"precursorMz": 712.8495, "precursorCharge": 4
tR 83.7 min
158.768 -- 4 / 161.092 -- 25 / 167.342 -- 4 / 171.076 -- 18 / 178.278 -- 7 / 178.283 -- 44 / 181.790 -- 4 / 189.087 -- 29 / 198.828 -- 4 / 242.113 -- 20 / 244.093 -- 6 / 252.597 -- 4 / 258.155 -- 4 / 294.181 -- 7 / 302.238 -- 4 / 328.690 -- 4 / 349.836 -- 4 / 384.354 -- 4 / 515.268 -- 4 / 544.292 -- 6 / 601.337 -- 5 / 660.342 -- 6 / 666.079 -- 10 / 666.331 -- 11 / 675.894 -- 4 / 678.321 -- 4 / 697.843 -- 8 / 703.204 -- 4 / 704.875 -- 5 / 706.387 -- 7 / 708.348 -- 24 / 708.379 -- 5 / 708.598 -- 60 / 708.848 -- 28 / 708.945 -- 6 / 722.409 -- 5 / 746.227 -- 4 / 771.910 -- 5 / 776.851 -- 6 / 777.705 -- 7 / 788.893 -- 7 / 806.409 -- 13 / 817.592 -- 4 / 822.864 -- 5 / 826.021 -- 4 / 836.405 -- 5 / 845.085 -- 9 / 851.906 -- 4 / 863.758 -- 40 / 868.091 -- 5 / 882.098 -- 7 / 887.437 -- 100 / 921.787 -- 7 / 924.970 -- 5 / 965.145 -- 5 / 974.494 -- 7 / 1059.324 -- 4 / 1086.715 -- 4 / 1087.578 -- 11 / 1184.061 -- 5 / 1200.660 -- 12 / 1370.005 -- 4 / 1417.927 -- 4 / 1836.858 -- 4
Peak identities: 294.18 y2+ +FK | 722.41 y6+ | 974.49 y8+ +DH | 1087.58 y9+ +I | 544.29 y9++ | 1200.66 y10+ +I | 771.91 y13++ +DQV | 806.41 y21+++ | 863.76 y23+++ +GD | 887.44 y24+++ +A | 189.09 b2+ +ST | 171.08 b2-H2O+ | 242.11 b3-H2O+ | 161.09 a2+ | 708.35 prec-H2O++++ | 708.60 prec-NH3++++ | 244.09 DQ internal | 708.85 prec-NH3++++ iso1
ID: STAGDNRLGGDDFDQVIIDHLVSEFK (90%)
Elemental formula: C123H190N34O44
Monoisotopic mass: 2847.3675 Da
Explained intensity: 60%
From protein: Chaperone protein DnaK (dnaK, P17820)
Species: Bacillus subtilis
Order not fixed by the main ion series: S1-T2, G4-D5, N6-F13, D14-V16, D19-H20, L21-E24, F25-K26

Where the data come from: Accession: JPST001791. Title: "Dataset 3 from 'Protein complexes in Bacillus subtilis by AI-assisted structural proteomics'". Sample species: Bacillus subtilis subsp. subtilis str. 168. Experimental condition: strain: 168; material: cells, soluble proteome; treatment: in-cell crosslinking with DSSO; extract: crosslinked peptides enriched by cation exchange and size exclusion chromatography. The proteins had been digested by trypsin. Measured on Orbitrap Fusion Lumos.